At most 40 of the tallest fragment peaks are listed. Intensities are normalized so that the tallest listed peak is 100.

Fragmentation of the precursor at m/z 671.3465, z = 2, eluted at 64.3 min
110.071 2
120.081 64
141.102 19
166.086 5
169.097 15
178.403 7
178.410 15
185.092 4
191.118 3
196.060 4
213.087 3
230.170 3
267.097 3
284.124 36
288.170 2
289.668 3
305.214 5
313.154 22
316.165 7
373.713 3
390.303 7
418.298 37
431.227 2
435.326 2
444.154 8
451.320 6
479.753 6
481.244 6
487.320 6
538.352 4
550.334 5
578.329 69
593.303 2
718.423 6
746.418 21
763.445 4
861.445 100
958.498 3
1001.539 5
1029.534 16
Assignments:
mz,ion
861.445,b5+
578.329,b2+
120.081,imm. F
418.298,b1+
284.124,internal PAD
313.154,y2+
746.418,b4+
141.102,internal PA-CO
1029.534,b7+
169.097,internal PA
444.154,internal C(cam)PAD
316.165,internal PAF
390.303,a1+
718.423,a4+
481.244,y4+
305.214,intact tag
166.086,y1+
1001.539,a7+
550.334,a2+
185.092,internal DP-CO
958.498,b6+
213.087,internal DP
Top candidate: (tmtpro)-IC(cam)PADPAFF
Confidence in the match: secure
Theoretical neutral mass: 1340.6759 Da
Precursor error: +1.9 ppm
Bond coverage: 7 of 8
From protein: Dipeptidyl peptidase 9 (DPP9, Q86TI2)
Protein positions: 193-201
Neutral mass: 1340.678 Da
Peptide ends: one end was not made by the enzyme
Order not fixed by the main ion series: P3-A4

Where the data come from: The biological material was derived from Homo sapiens. Enzymatic digestion was performed using trypsin. How were the spectra acquired? On Orbitrap Fusion Lumos, using HCD.